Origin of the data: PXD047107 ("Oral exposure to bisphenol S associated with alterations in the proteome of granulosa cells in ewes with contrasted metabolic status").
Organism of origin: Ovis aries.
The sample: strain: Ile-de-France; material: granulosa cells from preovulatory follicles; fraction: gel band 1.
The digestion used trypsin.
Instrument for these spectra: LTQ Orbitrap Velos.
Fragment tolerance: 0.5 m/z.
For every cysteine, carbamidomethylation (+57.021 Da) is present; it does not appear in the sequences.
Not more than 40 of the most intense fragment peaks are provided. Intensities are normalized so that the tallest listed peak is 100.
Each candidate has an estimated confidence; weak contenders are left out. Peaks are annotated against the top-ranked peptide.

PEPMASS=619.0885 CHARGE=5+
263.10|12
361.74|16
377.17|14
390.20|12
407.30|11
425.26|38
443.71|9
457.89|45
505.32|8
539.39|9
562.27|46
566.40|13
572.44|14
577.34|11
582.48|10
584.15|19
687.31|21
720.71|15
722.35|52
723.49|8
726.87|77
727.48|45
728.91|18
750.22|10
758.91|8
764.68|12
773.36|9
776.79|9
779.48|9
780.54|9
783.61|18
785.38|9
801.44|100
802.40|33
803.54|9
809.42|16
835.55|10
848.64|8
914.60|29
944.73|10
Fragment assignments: 361.74: y6^2+ | 390.20: y3 | 407.30: b4-18 | 425.26: b4 | 457.89: b8^2+ | 505.32: y4 | 539.39: y9^2+ | 562.27: y5 | 572.44: b5 | 687.31: b6 | 722.35: y6 | 723.49: y6 isotope | 726.87: b13^2+ | 758.91: y19-17^3+ | 764.68: y19^3+ | 773.36: a7 | 801.44: b7 | 802.40: b7 isotope | 835.55: y7 | 914.60: b8
Proposed sequence: HSTVFDNLPNPDDRKDYELLCGDNTR, probability 90%
Theoretical neutral mass: 3090.4101 Da | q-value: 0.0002 | Residues the ladder does not order: H1-V4, P9-D13, R14-Y17, E18-L19, N24-R26